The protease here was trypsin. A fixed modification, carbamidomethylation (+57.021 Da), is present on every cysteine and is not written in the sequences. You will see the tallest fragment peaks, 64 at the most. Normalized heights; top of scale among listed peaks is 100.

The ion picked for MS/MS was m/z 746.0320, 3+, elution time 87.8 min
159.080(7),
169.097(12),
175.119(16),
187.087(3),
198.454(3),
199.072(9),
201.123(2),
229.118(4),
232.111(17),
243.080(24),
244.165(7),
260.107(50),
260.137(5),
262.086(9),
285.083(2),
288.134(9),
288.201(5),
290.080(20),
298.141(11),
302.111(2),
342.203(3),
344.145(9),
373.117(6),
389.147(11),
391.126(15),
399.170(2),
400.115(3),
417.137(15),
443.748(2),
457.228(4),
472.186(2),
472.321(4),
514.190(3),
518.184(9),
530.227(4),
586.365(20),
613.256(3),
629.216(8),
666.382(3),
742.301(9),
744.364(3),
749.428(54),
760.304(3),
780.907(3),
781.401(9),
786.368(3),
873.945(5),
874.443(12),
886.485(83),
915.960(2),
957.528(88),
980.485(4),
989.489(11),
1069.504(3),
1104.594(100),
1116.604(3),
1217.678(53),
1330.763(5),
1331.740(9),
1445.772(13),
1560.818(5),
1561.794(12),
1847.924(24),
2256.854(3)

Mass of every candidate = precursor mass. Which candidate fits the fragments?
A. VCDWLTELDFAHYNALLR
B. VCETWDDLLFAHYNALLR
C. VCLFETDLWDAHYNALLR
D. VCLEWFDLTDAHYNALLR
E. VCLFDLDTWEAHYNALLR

VCETWDDLLFAHYNALLR, choice B. Matched b and y ions per candidate: 10 for A, 18 for B, 9 for C, 9 for D and 9 for E.

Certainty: high
Explained peaks: y1 = 175.119, int. DL-CO = 201.123, int. DL = 229.118, a2 = 232.111, b2 = 260.107, int. TW-CO = 260.137, int. CE-CO = 262.086, int. TW = 288.134, y2 = 288.201, int. CE = 290.080, int. WD = 302.111, int. DLL = 342.203, int. DDL = 344.145, int. CET-H2O = 373.117, b3 = 389.147, int. CET = 391.126, int. WDD = 417.137, y7(2+) = 443.748, int. DDLL = 457.228, b4-H2O = 472.186, y4 = 472.321, int. TWDD = 518.184, y5 = 586.365, y6 = 749.428, y13(2+) = 780.907, y14(2+) = 873.945, y7 = 886.485, y15-NH3(2+) = 915.960, y8 = 957.528, y16-NH3(2+) = 980.485, y9 = 1104.594, y10 = 1217.678, y11 = 1330.763, y12 = 1445.772, y13 = 1560.818, y15 = 1847.924